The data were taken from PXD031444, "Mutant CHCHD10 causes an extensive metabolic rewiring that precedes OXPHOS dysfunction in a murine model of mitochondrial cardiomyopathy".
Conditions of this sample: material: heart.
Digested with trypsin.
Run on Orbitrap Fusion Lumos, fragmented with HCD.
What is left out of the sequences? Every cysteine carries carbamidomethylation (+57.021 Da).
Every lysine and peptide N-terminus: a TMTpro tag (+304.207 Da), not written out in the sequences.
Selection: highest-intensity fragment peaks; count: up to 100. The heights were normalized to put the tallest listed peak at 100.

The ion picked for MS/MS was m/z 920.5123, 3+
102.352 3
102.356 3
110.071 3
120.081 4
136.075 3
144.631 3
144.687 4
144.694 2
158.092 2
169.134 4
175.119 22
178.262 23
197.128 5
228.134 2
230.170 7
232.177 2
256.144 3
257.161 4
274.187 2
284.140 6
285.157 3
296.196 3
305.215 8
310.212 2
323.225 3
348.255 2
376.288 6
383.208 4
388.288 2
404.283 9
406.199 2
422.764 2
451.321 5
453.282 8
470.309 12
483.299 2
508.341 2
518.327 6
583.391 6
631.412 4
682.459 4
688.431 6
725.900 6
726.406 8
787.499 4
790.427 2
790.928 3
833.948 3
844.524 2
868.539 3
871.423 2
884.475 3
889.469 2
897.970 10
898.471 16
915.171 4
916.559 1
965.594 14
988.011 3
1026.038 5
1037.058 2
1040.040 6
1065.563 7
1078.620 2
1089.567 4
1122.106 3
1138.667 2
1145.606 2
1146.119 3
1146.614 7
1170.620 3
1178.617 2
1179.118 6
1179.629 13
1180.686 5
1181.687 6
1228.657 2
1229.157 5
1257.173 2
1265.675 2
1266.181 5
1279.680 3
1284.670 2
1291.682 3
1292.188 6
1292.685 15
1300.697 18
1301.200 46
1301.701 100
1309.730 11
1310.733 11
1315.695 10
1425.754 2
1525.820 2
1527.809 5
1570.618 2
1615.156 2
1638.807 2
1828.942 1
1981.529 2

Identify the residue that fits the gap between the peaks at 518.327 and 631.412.
Observed 113.085, residue mass 113.084, matched to leucine or isoleucine (L/I).

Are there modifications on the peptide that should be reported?
Modifications to report: none.

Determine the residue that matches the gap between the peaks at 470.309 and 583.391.
Peak-to-peak difference 113.082; matches leucine or isoleucine (L/I), residue mass 113.084.

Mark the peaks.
[(136.075, "Y immonium"), (158.092, "y1-17"), (175.119, "y1"), (228.134, "VGA internal"), (257.161, "y2-17"), (274.187, "y2"), (285.157, "NLG internal"), (296.196, "PVV internal"), (305.215, "tag ion"), (310.212, "VLP internal"), (376.288, "a1"), (383.208, "PWV internal"), (404.283, "b1"), (453.282, "y4-17"), (470.309, "y4"), (483.299, "y8^2"), (518.327, "b2"), (583.391, "y5"), (631.412, "b3"), (682.459, "y6"), (688.431, "b4"), (725.900, "b11^2"), (726.406, "b11^2 13C"), (787.499, "b5"), (790.427, "b12^2"), (790.928, "b12^2 13C"), (833.948, "b13^2"), (844.524, "b6"), (868.539, "y7"), (889.469, "b14-17^2"), (897.970, "b14^2"), (898.471, "b14^2 13C"), (965.594, "y8"), (1078.620, "b8"), (1145.606, "b18^2"), (1178.617, "y21^2"), (1180.686, "y10"), (1181.687, "y10 13C"), (1292.685, "y11-17"), (1309.730, "y11"), (1310.733, "y11 13C"), (1525.820, "y13")]

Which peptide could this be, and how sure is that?
VNLGVGAYRTDESQPWVLPVVR 0.99

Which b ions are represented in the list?
b1, b2, b3, b4, b5, b6, b8, b11, b12, b13, b14 and b18.

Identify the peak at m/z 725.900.
The identity of the m/z 725.900 peak is b11^2: the first 11 residues (VNLGVGAYRTD), charge 2+.

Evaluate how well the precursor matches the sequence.
We calculate m/z 920.5103, so the error is +2.2 ppm.